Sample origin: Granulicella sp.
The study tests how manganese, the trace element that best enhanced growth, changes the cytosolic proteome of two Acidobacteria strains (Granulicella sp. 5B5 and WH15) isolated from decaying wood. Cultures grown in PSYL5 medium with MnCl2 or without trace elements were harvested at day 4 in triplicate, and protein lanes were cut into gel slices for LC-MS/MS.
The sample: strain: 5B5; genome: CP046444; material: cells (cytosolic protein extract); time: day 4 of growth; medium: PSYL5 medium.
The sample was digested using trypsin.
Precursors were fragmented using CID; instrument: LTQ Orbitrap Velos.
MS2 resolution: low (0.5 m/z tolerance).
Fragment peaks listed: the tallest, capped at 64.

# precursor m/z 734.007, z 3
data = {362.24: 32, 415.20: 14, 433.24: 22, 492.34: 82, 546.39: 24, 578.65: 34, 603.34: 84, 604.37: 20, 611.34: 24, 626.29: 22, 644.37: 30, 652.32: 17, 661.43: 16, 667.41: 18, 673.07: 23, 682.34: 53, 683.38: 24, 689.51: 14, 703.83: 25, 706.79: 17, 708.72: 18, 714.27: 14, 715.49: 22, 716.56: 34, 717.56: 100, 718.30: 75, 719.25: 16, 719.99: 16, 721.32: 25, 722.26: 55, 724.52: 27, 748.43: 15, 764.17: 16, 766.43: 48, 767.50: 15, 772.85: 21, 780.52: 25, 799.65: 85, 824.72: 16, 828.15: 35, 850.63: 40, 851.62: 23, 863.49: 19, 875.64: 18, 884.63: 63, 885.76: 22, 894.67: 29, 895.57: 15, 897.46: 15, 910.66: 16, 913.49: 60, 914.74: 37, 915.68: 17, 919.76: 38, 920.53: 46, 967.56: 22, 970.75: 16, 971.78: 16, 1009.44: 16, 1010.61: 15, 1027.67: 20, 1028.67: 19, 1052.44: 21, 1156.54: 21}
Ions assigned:
| m/z | ion |
|---|---|
| 362.24 | y3 +TNK |
| 433.24 | y4 +A |
| 546.39 | y5 +L |
| 603.34 | y6 +G |
| 766.43 | y7 +Y |
| 913.49 | y8 +F |
| 689.51 | y12++ |
| 1009.44 | b10 |
| 1156.54 | b11 +F |
| 578.65 | b11++ |
| 644.37 | b12++ +M |
| 718.30 | b13++ +F |
| 799.65 | b14++ +Y |
| 828.15 | b15++ +G |
| 884.63 | b16++ +L |
| 919.76 | b17++ +A |
| 970.75 | b18++ +T |
| 1027.67 | b19++ +N |
| 415.20 | y4-H2O |
| 748.43 | y7-H2O |
| 875.64 | b16-H2O++ |
| 604.37 | y6 isotope |
| 767.50 | y7 isotope |
Proposed sequence: IAHSPDSDDAFMFYGLATNK
Conf.: 99%
Elemental formula: C98H142N24O32S
Monoisotopic mass: 2198.9943 Da
Backbone bonds with an ion: 11 of 19
Peptide ends: one end was not made by the enzyme